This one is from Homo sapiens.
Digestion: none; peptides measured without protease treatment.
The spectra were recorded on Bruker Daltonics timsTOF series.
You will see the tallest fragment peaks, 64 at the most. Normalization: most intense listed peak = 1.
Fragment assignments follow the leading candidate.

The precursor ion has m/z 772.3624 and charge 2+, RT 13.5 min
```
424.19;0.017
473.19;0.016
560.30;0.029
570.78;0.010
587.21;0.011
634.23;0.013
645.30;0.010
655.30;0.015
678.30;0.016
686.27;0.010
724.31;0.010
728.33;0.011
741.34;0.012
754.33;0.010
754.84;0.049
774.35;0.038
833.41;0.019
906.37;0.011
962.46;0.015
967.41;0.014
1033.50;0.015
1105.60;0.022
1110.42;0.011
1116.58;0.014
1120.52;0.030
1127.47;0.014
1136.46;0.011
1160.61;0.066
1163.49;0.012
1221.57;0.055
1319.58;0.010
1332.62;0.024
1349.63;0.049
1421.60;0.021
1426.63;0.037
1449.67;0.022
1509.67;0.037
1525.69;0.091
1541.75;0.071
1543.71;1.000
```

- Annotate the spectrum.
  - y6, 560.30
- y8 +SW, 833.41
- y9 +E, 962.46
- y10 +A, 1033.50
- y11 +S, 1120.52
- y12 +T, 1221.57
- y13 +Q, 1349.63
- b4, 424.19
- b13++, 678.30
- b14 +A, 1426.63
- y13-NH3, 1332.62
- prec, 1543.71

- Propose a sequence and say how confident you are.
    GHQTSAESWGTGRAV: near certain